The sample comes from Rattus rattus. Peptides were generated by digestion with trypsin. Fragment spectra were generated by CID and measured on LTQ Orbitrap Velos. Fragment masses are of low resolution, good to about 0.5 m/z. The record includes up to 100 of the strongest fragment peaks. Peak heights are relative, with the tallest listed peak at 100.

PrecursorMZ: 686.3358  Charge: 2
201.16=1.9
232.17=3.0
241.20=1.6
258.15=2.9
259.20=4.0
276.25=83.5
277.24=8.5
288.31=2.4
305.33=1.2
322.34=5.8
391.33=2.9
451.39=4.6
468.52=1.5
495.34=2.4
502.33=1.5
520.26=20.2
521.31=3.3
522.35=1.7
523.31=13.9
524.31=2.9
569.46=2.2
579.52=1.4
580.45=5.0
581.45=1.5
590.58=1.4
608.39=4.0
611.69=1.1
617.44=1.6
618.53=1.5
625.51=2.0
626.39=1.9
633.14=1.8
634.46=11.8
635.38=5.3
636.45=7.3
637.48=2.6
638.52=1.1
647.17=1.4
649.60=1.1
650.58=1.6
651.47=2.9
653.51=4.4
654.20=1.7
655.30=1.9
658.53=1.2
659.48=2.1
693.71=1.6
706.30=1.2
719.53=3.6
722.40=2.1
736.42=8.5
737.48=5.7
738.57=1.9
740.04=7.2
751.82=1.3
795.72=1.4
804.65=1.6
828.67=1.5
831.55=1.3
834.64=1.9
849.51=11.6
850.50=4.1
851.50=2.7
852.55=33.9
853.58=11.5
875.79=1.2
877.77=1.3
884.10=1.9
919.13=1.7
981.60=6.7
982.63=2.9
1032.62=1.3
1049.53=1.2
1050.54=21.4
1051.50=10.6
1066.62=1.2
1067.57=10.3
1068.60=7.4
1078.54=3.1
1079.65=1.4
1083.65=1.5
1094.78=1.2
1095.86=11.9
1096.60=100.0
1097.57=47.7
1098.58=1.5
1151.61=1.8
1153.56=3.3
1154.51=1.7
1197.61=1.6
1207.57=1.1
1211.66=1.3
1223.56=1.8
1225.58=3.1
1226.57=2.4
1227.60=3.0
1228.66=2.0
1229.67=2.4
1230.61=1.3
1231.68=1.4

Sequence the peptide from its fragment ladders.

The precursor m/z of 686.3358 at charge 2+ translates to a neutral mass of 1370.657 Da.

The y-ion series, read from the C-terminus, with a start of 19.018 (water plus a proton):
y2 276.25: +257.23 = a gap that fits A + W, or C(+57.02) + P, or E + Q, or R + T (order open)
y3 391.33: +115.08 = D
y4 520.26: +128.93 = E
y6 736.42: +216.16 = a gap that fits D + T, or E + S (order open)
y7 849.51: +113.09 = L/I
Beyond the last y ion, up to the whole peptide (MH+): 522.15 = a gap that fits A + F, or A + M(+15.99), or M + S, after taking off the terminal +304.21 (order open)

b ions, from the N-terminus, starting at a proton (1.007):
b(n) 523.31: +522.30 = a gap that fits A + F, or A + M(+15.99), or M + S, after taking off the terminal +304.21 (order open)
b(n) 636.45: +113.14 = L/I
b(n) 737.48: +101.03 = T
b(n) 852.55: +115.07 = D
b(n) 981.60: +129.05 = E
b(n) 1096.60: +115.00 = D
Subtract the last b ion from the whole peptide (MH+, less water): 257.05 = a gap that fits A + W, or C(+57.02) + P, or E + Q, or R + T (order open)

Result: (522.30 Da)LTDED(257.23 Da), incomplete where a mass is shown. I and L are not distinguished.

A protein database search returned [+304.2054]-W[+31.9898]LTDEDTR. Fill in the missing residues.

- [+304.2054]-W[+31.9898]: calculated 522.275, observed 522.30
- TR: calculated 257.149, observed 257.23
Peptide mass: 1370.662 Da (calculated).

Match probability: 0.90
Peaks accounted for:
y2 276.25
y3 391.33
y4 520.26
y6 736.42
y7 849.51
b1 523.31
b2 636.45
b3 737.48
b4 852.55
b5 981.60
b6 1096.60
y2-18 258.15
y2-17 259.20
b3-18 719.53
b6-18 1078.54
a1 495.34
a2 608.39
y4 13C 521.31
b1 13C 524.31
b2 13C 637.48
b3 13C 738.57
y7 13C 850.50
b4 13C 853.58
b5 13C 982.63
b6-18 13C 1079.65
b6 13C 1097.57